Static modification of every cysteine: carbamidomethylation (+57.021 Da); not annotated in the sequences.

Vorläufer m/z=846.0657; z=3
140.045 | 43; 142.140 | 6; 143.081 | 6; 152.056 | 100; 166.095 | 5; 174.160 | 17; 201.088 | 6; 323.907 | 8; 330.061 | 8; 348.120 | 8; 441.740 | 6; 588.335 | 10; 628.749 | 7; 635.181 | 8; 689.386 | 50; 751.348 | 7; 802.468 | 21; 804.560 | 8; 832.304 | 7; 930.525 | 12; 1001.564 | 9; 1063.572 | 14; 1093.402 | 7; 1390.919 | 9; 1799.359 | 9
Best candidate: EFDTQNNAAADSEAAAQITAQIEK 0.60
Interpreted peaks: 588.335: y5+, 689.386: y6+, 802.468: y7+, 832.304: b7-NH3+, 930.525: y8+, 1001.564: y9+

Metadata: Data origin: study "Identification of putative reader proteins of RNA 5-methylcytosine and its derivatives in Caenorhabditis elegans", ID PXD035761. Source species: Caenorhabditis elegans. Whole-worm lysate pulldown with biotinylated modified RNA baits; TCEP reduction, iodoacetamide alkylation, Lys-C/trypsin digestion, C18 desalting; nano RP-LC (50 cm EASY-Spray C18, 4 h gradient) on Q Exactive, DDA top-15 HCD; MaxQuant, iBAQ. Sample details: material: whole worm lysate, RNA bait pulldown; time: gravid adult; medium: NGM plates with E. coli HB101. The peptides result from digestion with trypsin. Mass spectrometer: Q Exactive. Peaks come from MaxQuant's processed lists, in which most multiply charged fragments are given as 1+.